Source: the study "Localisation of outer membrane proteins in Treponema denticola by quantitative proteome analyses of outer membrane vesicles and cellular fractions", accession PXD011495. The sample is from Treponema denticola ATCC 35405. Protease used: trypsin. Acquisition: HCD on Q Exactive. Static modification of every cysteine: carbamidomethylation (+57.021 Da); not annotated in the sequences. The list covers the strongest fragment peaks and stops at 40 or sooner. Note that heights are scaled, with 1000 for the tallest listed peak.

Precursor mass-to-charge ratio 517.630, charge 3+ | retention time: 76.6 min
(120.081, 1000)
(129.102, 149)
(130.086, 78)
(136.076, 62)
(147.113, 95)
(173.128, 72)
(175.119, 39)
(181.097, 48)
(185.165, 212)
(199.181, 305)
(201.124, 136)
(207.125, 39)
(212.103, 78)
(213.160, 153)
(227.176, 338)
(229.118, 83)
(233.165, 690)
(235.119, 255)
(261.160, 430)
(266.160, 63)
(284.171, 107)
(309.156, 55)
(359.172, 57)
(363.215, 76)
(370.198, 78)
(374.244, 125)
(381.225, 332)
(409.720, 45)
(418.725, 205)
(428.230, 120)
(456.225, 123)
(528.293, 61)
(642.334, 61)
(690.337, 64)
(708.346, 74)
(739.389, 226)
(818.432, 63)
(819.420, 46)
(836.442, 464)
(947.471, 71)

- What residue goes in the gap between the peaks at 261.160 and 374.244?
  The spacing comes out at 113.084. That corresponds to leucine or isoleucine (L/I), residue mass 113.084.

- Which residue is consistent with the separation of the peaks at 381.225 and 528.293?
  Observed difference: 147.068. Matching residue: phenylalanine (F). Residue mass: 147.068.

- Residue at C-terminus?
  Residue: lysine (K).

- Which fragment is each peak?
  * 147.113 = y1
* 284.171 = y2
* 381.225 = y3
* 528.293 = y4
* 642.334 = y5
* 739.389 = y6
* 370.198 = y6(2+)
* 836.442 = y7
* 418.725 = y7(2+)
* 261.160 = b2
* 374.244 = b3
* 129.102 = y1-18
* 130.086 = y1-17
* 266.160 = y2-18
* 363.215 = y3-18
* 819.420 = y7-17
* 947.471 = y8-18
* 233.165 = a2
* 185.165 = LV-28 internal
* 199.181 = LL-28 internal
* 201.124 = VE-28 internal
* 207.125 = PH-28 internal
* 212.103 = PN internal
* 213.160 = LV internal
* 227.176 = LL internal
* 229.118 = VE internal
* 235.119 = PH internal
* 309.156 = PPN internal
* 359.172 = PNF internal
* 456.225 = PPNF internal
* 690.337 = PPNFPH internal
* 120.081 = imm F

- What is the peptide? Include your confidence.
  LFLLVEPPNFPHK
Conf.: 99%

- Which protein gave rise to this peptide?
  Uncharacterized protein (TDE_1944, Q73LC1), residues 66 to 78.

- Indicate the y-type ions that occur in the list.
  y1, y2, y3, y4, y5, y6 and y7.